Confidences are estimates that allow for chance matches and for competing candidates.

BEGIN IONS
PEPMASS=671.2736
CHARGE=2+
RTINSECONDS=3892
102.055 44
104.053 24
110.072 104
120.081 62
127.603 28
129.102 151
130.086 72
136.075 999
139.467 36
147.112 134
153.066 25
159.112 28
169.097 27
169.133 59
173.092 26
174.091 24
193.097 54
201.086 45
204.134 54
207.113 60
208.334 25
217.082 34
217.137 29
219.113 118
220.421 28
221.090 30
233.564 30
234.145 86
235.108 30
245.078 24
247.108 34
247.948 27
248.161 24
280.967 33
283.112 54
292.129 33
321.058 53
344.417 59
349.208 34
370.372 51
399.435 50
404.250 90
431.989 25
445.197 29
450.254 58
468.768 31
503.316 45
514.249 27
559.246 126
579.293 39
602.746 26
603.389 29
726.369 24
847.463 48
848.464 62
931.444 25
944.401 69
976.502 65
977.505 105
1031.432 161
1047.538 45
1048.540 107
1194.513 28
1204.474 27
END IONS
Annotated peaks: 147.112 y1; 248.161 y2; 349.208 y3; 450.254 y4; 579.293 y5; 726.369 y6; 944.401 y8; 1031.432 y9; 1194.513 y10; 129.102 y1-H2O; 130.086 y1-NH3; 247.108 b2-CH4SO; 283.112 a2; 102.055 imm E; 104.053 imm M; 120.081 imm F; 136.075 imm Y
Sequences that fit:
1) M(ox)YSCDFETTTK, probability 0.99
Error: +4.6 ppm | Share of listed intensity explained: 48% | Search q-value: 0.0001 | Source protein: DNA polymerase (2, P03680) | Location: 8-18

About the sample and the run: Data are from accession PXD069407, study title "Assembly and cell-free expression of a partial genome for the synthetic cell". Conditions of this sample: material: cell-free expression reaction (PURE system); time: 16 h at 37 °C; extract: tryptic digest. Digestion of the proteins employed trypsin. The spectra were recorded on Q Exactive.